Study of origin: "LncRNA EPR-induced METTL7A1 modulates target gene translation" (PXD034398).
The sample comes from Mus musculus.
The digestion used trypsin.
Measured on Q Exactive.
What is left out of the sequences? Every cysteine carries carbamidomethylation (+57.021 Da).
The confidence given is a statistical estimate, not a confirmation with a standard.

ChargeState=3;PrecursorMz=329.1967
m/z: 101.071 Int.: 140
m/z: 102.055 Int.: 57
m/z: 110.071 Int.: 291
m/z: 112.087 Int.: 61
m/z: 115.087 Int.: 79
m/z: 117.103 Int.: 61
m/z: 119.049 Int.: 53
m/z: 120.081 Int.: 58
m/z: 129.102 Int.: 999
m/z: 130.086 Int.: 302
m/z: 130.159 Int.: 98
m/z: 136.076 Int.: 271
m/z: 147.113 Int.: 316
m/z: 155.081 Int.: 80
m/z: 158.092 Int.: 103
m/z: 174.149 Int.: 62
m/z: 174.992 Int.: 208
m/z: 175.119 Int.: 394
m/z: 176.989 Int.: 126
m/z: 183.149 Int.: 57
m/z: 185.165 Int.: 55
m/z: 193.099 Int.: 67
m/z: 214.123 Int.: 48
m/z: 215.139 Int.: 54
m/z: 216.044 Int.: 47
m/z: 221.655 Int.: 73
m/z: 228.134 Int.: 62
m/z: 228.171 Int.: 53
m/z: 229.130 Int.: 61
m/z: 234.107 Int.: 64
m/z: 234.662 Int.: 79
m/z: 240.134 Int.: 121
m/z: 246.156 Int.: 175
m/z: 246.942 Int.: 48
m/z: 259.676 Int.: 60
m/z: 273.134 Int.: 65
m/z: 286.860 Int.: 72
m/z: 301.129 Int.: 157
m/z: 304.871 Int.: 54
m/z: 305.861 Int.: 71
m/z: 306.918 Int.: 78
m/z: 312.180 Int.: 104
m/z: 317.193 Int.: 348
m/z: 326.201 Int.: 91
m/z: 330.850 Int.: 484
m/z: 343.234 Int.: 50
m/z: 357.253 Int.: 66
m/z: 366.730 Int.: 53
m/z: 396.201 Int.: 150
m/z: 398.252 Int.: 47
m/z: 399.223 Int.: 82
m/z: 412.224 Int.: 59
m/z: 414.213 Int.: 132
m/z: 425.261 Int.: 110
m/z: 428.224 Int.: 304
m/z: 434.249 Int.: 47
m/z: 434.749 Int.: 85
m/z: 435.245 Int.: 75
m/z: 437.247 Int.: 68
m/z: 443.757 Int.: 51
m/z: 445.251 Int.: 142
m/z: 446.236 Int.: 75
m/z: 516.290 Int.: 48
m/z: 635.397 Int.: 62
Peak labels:
| m/z | ion |
|---|---|
| 101.071 | imm Q |
| 102.055 | imm E |
| 112.087 | imm R-NH3 |
| 158.092 | y1-NH3 |
| 175.119 | y1 |
| 228.171 | b2 |
| 229.130 | y2-NH3 |
| 246.156 | y2 |
| 317.193 | y3 |
| 428.224 | y4-NH3 |
| 434.749 | y8-H2O^2+ |
| 435.245 | y8-NH3^2+ |
| 443.757 | y8^2+ |
| 445.251 | y4 |
| 516.290 | y5 |
Candidate: VKELAQAAR [99%]
Mods: none; Molecular formula: C42H76N14O13; Protein: Ubinuclein-1 (Ubn1, Q4G0F8); Taxon: Mus musculus; Observed mass: 984.568 Da